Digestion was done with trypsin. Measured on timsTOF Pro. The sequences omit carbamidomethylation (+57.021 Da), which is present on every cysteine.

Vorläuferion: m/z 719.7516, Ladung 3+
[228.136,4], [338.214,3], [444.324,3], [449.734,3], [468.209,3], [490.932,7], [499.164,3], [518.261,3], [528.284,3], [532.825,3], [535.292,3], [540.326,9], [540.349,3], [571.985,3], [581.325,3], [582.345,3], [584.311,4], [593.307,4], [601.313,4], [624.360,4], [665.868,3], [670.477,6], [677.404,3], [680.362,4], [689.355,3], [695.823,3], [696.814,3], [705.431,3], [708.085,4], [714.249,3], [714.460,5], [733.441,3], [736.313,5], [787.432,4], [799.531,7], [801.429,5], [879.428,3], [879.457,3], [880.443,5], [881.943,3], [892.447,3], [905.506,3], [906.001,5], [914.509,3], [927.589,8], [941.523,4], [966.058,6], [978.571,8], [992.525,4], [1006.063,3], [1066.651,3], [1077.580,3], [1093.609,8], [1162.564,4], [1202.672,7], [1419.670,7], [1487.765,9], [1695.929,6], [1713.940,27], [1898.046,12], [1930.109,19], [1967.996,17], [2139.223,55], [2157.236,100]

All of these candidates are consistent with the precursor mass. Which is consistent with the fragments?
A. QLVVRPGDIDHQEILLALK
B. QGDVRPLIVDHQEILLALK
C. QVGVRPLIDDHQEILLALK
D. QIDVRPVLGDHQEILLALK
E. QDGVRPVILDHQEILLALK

(C)

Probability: 99%
Peak annotations:
b2: 228.136
y4: 444.324
y9^2: 532.825
b5: 540.326
y10-H2O^2: 581.325
y6: 670.477
b7-NH3: 733.441
y7: 799.531
b16-NH3^2: 905.506
b16-NH3^2 M+1: 906.001
y8: 927.589
b9: 978.571
b18^2: 1006.063
b10: 1093.609
b13: 1487.765
b15-H2O: 1695.929
b15: 1713.940
b17: 1898.046
y17: 1930.109
p: 2157.236